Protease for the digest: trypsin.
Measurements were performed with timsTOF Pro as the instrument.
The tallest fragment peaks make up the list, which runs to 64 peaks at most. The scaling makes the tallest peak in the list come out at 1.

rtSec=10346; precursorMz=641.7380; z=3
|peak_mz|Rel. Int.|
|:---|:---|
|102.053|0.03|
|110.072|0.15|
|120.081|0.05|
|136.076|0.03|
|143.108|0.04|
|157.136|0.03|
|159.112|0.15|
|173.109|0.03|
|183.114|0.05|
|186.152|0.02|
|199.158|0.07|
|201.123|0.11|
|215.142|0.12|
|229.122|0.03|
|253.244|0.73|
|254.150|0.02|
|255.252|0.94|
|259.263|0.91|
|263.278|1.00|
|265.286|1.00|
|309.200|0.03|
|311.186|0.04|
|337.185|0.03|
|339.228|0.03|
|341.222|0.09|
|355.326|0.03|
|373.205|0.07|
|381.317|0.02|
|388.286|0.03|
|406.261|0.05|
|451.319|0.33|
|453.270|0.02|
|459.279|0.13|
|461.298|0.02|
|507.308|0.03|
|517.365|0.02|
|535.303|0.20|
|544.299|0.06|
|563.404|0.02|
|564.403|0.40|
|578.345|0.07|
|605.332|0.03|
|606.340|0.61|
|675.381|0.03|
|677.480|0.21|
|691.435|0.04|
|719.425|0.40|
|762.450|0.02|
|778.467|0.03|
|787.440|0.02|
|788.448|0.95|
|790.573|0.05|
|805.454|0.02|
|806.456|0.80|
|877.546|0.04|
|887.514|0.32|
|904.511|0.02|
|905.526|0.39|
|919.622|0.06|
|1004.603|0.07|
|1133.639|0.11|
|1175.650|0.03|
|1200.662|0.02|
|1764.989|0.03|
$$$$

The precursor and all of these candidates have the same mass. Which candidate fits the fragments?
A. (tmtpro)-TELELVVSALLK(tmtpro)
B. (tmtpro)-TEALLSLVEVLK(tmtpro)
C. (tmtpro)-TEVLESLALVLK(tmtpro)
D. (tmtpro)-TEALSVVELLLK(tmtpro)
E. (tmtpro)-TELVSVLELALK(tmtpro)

It is D, (tmtpro)-TEALSVVELLLK(tmtpro). Totals of matched b and y ions: 5 for A, 6 for B, 4 for C, 13 for D and 4 for E.

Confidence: 99%
Peak labels: 788.448 is b5-18 | 806.456 is b5 | 606.340 is b3 | 564.403 is y2 | 719.425 is b4 | 905.526 is b6 | 451.319 is y1 | 887.514 is b6-18 | 677.480 is y3 | 535.303 is b2 | 1133.639 is b8 | 201.123 is int LS | 1004.603 is b7 | 578.345 is a3 | 919.622 is y5 | 183.114 is int LS-18 | 790.573 is y4 | 406.261 is b1 | 778.467 is a5 | 507.308 is a2